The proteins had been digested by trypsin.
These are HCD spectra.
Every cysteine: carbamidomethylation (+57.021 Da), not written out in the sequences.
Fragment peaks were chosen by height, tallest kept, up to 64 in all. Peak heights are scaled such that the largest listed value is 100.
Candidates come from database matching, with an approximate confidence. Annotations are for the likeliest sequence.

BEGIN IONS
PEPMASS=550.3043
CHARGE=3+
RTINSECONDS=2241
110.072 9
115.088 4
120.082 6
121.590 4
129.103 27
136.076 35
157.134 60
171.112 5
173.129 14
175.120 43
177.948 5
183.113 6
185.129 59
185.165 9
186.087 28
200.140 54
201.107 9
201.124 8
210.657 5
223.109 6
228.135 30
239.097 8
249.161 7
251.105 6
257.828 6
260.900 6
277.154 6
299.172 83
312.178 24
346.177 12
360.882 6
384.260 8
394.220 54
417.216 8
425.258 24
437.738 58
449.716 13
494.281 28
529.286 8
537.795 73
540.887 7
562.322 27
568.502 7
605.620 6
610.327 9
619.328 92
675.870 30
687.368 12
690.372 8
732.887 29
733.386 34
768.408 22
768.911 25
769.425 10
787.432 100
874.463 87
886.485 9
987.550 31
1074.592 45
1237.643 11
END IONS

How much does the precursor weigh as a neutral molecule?
First m/z − 1.00728, then × 3: 1647.891 Da.

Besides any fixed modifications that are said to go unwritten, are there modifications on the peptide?
No reportable modification.

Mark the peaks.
{"175.120": "y1", "312.178": "y2", "425.258": "y3", "562.322": "y4", "690.372": "y5", "787.432": "y6", "394.220": "y6(2+)", "874.463": "y7", "437.738": "y7(2+)", "987.550": "y8", "494.281": "y8(2+)", "1074.592": "y9", "537.795": "y9(2+)", "1237.643": "y10", "619.328": "y10(2+)", "675.870": "y11(2+)", "732.887": "y12(2+)", "768.408": "y13(2+)", "185.129": "b2", "299.172": "b3", "529.286": "y9-NH3(2+)", "610.327": "y10-H2O(2+)", "157.134": "a2", "173.129": "internal SI-CO", "183.113": "internal SI-H2O", "186.087": "internal AN", "200.140": "internal NL-CO", "201.124": "internal SI", "223.109": "internal YS-CO", "228.135": "internal NL", "249.161": "internal LY-CO", "251.105": "internal YS", "277.154": "internal LY", "110.072": "H immonium", "136.076": "Y immonium", "733.386": "y12(2+) isotope", "768.911": "y13(2+) isotope"}

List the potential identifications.
  IANLYSISPQHIHR (confident, 99%)